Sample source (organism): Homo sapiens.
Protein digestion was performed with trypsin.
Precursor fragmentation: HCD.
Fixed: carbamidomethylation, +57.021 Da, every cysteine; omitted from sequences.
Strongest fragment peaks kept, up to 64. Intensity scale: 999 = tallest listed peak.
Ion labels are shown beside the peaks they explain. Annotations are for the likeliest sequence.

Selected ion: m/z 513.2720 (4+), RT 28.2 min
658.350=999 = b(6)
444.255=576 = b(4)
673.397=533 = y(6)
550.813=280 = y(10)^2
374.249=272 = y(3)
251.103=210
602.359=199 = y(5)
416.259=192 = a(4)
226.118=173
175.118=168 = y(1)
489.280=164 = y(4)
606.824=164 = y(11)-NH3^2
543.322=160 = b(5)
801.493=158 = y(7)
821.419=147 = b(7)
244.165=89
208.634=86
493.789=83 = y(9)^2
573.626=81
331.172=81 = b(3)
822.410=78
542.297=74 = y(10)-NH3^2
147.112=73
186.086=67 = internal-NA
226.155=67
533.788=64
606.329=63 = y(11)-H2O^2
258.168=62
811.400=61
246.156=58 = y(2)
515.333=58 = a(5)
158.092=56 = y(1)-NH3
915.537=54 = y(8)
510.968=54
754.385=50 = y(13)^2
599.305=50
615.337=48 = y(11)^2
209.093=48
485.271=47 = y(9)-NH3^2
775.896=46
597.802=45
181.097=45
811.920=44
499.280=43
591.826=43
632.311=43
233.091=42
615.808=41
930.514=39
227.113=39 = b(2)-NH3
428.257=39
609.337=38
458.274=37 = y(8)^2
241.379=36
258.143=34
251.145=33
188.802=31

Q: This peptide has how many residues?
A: Residues: 18.

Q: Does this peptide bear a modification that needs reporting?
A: No, none to report.

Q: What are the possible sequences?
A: SRSLVDYENANKALDKAR
Match confidence: very strong, 99%